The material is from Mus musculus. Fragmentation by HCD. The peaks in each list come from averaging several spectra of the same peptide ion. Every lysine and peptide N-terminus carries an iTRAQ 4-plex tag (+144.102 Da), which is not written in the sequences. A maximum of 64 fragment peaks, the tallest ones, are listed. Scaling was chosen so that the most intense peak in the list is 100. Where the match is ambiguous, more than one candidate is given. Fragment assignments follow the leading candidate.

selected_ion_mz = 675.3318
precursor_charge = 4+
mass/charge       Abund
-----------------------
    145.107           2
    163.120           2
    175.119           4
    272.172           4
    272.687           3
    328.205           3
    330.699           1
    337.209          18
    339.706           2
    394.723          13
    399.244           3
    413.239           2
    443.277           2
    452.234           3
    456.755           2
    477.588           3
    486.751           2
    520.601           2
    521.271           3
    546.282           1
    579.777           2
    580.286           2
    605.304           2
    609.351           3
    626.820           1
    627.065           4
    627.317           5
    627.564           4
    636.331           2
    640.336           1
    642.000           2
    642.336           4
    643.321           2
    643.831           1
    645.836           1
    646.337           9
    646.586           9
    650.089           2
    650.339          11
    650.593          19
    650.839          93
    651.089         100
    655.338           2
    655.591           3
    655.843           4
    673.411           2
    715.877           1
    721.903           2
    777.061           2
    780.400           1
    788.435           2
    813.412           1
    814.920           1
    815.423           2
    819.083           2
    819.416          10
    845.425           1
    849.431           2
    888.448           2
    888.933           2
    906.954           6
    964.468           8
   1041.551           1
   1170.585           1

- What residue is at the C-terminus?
  R (arginine).

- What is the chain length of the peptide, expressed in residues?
  It has 18 residues.

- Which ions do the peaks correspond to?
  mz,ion
651.089,p-H3PO4++++ isotope
650.839,p-H3PO4++++
337.209,y4++
394.723,y5++
964.468,b14-H3PO4++
906.954,b13-H3PO4++
272.172,y2
175.119,y1
272.687,y3++
328.205,y4-H2O++
452.234,y6++
521.271,b7++
721.903,b9++
673.411,y4
145.107,intact tag
339.706,b4++
888.448,y13-H3PO4++
580.286,y9-H3PO4++ isotope
815.423,b11++ isotope
486.751,y7-H3PO4++
579.777,y9-H3PO4++
849.431,b12-H3PO4++
456.755,b6++
413.239,b5++
788.435,y5
715.877,y10-H3PO4++
814.920,b11++
1041.551,b7
330.699,b4-H2O++
1170.585,b8
780.400,y11-H3PO4++

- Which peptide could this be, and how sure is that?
  * KSSSFSEEKGES[Phospho]DDEKPR (99%)

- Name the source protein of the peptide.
  Apoptotic chromatin condensation inducer in the nucleus (Acin1, Q9JIX8), residues 205 to 222.

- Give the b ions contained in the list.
  b4, b5, b6, b7, b8, b9 and b11.

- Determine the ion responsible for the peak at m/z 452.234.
  The peak at m/z 452.234 belongs to y6++, i.e. the last 6 residues (DDEKPR), charge 2+.